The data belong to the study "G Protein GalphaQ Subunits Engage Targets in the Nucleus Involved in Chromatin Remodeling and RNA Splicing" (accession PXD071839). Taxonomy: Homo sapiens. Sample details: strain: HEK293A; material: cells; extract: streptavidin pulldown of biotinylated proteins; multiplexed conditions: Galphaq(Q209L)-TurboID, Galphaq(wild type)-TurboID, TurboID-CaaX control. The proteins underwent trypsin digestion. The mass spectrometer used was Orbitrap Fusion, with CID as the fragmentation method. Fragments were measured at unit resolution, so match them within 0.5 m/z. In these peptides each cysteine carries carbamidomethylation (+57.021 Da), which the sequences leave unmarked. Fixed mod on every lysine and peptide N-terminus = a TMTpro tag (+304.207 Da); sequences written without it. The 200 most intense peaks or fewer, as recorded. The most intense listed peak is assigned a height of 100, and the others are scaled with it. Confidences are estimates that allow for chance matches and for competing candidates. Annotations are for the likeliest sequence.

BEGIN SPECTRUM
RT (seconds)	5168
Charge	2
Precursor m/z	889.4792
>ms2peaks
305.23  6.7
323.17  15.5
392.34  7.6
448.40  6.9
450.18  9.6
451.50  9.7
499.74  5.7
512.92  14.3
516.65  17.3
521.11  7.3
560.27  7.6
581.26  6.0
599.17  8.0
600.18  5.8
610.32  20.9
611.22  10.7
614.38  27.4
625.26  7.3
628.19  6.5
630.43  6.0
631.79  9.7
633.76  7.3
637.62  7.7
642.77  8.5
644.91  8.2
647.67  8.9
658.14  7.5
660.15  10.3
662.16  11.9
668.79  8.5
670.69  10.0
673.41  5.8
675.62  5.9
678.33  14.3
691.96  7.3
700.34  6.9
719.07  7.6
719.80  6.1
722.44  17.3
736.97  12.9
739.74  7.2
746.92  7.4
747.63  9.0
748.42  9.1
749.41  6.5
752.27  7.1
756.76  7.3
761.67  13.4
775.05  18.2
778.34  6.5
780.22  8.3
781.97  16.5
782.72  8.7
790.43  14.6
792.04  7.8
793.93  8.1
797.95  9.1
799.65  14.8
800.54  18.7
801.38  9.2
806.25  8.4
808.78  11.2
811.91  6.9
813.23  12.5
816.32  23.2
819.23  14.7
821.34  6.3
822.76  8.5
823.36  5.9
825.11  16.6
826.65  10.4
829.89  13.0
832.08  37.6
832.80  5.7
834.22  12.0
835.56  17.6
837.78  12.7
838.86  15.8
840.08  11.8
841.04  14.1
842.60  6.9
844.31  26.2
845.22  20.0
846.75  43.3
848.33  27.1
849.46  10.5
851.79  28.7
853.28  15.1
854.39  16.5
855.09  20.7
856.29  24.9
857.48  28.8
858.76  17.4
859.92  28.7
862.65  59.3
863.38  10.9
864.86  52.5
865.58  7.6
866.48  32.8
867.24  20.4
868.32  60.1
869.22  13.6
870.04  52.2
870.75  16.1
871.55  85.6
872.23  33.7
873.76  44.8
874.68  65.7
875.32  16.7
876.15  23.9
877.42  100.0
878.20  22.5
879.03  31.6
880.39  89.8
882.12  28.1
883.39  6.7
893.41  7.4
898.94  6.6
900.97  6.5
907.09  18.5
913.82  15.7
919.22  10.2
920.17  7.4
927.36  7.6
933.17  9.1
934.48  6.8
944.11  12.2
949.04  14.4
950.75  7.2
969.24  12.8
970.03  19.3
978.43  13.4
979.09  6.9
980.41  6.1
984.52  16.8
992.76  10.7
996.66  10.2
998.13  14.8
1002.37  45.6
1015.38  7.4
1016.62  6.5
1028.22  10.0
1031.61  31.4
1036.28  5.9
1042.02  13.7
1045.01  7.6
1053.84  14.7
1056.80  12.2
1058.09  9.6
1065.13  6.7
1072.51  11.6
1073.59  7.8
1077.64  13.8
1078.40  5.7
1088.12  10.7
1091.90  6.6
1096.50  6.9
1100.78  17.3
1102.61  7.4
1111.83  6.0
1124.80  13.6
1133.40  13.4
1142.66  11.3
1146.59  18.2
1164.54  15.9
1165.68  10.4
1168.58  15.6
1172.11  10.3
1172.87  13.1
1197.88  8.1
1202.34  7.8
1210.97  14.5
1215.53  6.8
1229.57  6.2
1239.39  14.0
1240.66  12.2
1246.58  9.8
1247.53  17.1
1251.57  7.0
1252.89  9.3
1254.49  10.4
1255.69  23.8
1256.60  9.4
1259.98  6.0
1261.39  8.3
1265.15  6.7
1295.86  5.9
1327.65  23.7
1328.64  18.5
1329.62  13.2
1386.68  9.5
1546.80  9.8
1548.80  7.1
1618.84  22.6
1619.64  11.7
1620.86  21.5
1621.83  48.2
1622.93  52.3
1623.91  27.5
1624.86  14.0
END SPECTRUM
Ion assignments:
- 392.34: b1
- 451.50: y1
- 610.32: b3
- 611.22: b3+i
- 614.38: y2
- 747.63: b4
- 800.54: y4
- 801.38: y4+i
- 871.55: y5
- 880.39: precursor-18^2
- 978.43: b6
- 1031.61: y6
- 1146.59: b8-18
- 1164.54: b8
- 1165.68: b8+i
- 1168.58: y7
- 1327.65: b9
- 1328.64: b9+i
- 1386.68: y9
First choice: SFAHCASVYK
Match probability: 0.90
Other possibilities: -
Mods: only the fixed ones; Calculated monoisotopic mass: 1776.9478 Da; Matched intensity: 14%; Cleavages seen: 7 of 9; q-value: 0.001; Taxon: Homo sapiens